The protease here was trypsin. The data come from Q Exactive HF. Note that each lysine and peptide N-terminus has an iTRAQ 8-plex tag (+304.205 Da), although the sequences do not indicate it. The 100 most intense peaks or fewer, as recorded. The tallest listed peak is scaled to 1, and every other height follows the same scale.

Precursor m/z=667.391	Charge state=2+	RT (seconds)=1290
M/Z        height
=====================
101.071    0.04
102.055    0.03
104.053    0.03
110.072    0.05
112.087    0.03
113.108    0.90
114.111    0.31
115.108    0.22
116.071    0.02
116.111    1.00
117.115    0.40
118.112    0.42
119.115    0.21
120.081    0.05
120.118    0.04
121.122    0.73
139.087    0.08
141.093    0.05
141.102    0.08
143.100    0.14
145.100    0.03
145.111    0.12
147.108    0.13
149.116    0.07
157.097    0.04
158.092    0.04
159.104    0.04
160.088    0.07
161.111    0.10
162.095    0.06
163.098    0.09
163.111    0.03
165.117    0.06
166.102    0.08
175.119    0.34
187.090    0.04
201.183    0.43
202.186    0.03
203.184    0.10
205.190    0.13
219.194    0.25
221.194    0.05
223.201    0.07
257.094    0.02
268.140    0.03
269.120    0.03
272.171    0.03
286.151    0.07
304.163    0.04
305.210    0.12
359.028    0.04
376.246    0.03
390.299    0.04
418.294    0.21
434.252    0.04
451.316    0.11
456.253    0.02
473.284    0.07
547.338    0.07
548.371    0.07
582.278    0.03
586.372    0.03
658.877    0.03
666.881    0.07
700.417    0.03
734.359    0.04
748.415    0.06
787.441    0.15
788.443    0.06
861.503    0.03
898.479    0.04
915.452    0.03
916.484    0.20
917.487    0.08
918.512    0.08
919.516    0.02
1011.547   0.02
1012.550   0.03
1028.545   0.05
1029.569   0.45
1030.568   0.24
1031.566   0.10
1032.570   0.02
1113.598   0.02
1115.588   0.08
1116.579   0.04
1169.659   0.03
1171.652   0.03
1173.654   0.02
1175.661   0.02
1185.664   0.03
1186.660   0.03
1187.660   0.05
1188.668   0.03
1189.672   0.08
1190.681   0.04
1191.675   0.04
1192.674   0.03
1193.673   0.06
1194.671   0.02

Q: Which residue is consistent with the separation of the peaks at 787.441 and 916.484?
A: Gap of 129.043 observed, consistent with residue mass 129.043 for glutamate (E).

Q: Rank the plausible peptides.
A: LESNLGLQR
Estimated probability: 99%

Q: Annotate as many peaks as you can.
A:
| m/z | ion |
|---|---|
| 175.119 | y1 +R |
| 473.284 | y4 +GLQ |
| 586.372 | y5 +L |
| 700.417 | y6 +N |
| 787.441 | y7 +S |
| 916.484 | y8 +E |
| 418.294 | b1 +L |
| 547.338 | b2 +E |
| 748.415 | b4 +SN |
| 861.503 | b5 +L |
| 918.512 | b6 +G |
| 158.092 | y1-NH3 |
| 286.151 | y2-NH3 |
| 456.253 | y4-NH3 |
| 898.479 | y8-H2O |
| 390.299 | a1 |
| 658.877 | precursor-NH3 2+ |
| 101.071 | immonium Q |
| 102.055 | immonium E |
| 112.087 | immonium R-NH3 |
| 305.210 | whole tag |
| 113.108 | tag reporter |
| 114.111 | tag reporter |
| 115.108 | tag reporter |
| 116.111 | tag reporter |
| 117.115 | tag reporter |
| 118.112 | tag reporter |
| 119.115 | tag reporter |
| 120.118 | tag reporter |
| 121.122 | tag reporter |
| 788.443 | y7 M+1 |
| 917.487 | y8 M+1 |
| 919.516 | b6 M+1 |